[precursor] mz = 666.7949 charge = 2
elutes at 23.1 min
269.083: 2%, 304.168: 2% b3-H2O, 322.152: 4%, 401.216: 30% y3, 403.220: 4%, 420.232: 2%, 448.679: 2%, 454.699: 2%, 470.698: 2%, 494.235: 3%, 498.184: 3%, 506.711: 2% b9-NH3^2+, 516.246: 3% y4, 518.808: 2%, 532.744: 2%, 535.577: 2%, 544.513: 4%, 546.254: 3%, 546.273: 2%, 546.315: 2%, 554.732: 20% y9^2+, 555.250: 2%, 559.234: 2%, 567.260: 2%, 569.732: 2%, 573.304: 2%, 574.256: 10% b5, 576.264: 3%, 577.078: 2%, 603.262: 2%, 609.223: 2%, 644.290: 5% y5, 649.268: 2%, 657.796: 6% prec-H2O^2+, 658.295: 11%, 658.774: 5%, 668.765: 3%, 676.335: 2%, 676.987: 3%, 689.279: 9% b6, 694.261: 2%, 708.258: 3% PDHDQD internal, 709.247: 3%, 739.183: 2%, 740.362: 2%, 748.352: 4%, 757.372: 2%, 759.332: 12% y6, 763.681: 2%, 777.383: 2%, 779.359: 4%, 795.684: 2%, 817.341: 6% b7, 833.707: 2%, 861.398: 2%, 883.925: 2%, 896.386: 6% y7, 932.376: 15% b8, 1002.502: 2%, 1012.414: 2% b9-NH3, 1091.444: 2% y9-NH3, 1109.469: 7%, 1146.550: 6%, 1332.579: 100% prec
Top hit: [-17.0265]-QLPDHDQDPER (confidence 99%)
Modified residues: cyclisation to pyroglutamate on the N-terminus
Formula: C55H81N17O22
Calculated monoisotopic mass: 1331.5742 Da
Mass error: +0.8 ppm
Matched intensity: 65%
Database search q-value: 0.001
Observed mass: 1331.575 Da
Order not shown by the fragments: Q1-L2, P3-D4, P9-R11

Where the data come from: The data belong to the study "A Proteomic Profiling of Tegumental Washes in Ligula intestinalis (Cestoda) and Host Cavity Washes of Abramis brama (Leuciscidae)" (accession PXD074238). Sample conditions: extract: PBS wash with protease inhibitors. The digestion used trypsin. Measurements were performed with timsTOF Pro as the instrument.